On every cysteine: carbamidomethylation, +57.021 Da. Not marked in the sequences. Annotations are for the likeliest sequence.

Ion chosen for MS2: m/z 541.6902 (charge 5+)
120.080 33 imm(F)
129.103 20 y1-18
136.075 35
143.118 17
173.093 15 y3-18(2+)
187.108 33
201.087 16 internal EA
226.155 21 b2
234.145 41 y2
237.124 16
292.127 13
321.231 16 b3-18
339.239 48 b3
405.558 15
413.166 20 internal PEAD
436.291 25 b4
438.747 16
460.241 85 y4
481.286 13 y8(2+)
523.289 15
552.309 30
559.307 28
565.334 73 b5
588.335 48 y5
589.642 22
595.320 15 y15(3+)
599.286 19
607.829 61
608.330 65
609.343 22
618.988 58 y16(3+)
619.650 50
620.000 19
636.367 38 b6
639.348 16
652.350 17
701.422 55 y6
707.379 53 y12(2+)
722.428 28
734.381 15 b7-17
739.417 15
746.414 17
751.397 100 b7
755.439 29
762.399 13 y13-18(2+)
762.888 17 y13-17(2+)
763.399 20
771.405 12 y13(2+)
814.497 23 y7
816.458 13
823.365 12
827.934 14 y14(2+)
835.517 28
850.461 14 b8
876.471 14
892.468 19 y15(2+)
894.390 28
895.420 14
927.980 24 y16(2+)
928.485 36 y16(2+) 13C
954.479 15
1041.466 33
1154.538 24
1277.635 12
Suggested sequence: KPLPEADVAEIQHAEDFLIKPESK, probability 99%
PTMs: none | Monoisotopic mass: 2703.4119 Da | Protein: H/ACA ribonucleoprotein complex subunit DKC1 (Dkc1, P40615) | Location: 21-44 | Observed mass: 2703.415 Da

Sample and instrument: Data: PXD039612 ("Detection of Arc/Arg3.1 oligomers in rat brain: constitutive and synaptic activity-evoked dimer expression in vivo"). Sample source (organism): Rattus norvegicus. DSG-crosslinked tissue lysates immunoprecipitated (anti-Arc antibody or nanobody), SDS-PAGE, Coomassie-stained bands excised, in-gel trypsin digest; nanoLC C18 with Exploris 480, FAIMS (CV -45/-65 V), DDA. Proteolysis: trypsin. Instrument: Orbitrap Exploris 480 (fragmentation by HCD).